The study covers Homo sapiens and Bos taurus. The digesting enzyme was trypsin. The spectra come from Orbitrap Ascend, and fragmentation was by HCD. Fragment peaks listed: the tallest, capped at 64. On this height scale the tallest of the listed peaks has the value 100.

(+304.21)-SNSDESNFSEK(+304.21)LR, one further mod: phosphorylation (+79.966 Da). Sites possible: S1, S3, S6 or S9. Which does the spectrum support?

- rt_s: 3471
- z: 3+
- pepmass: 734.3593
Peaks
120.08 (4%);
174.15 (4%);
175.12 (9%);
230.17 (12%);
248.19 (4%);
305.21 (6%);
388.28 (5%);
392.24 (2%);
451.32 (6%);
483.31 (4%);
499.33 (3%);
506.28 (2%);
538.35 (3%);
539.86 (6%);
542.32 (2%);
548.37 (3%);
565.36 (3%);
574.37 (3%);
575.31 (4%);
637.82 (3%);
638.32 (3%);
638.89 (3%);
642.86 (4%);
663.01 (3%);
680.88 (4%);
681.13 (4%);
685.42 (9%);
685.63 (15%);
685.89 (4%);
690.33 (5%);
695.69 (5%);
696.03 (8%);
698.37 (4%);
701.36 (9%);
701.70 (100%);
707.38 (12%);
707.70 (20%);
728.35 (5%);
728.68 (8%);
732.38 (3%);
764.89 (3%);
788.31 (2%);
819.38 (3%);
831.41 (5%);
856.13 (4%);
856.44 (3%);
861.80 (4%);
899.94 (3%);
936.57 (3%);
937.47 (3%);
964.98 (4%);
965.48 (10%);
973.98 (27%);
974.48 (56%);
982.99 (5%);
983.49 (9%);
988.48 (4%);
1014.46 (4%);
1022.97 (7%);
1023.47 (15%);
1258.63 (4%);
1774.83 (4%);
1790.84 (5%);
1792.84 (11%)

A modification at S3 accounts for b1 at 392.24 and b2 at 506.28, whereas one at S1 does not. Putting the modification on S3 matches y8^2 at 642.86, y9^2 at 707.38 and y10^2 at 764.89; putting it on S6 does not. The fragment evidence, y8^2 at 642.86, y9^2 at 707.38 and y10^2 at 764.89, agrees with S3 but not with S9. S3 is the modified position, so the peptide reads (+304.21)-SNS(+79.97)DESNFSEK(+304.21)LR.

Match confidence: 99%
Peak labels: y1 +R at 175.12, y5 at 936.57, y6^2 +F at 542.32, y8^2 +SN at 642.86, y9^2 +E at 707.38, y10^2 +D at 764.89, b1 +(+304.21)-S at 392.24, b2 +N at 506.28, b4 +S(+79.97)D at 788.31, y9-H2O^2 at 698.37, b3-H3PO4 at 575.31, b4-H3PO4 at 690.33, b5-H3PO4 at 819.38, b12-H3PO4^2 at 964.98, prec-H3PO4^3 at 701.70, prec-H2O^3 at 728.35, prec-NH3^3 at 728.68, imm. F at 120.08, cleaved tag at 305.21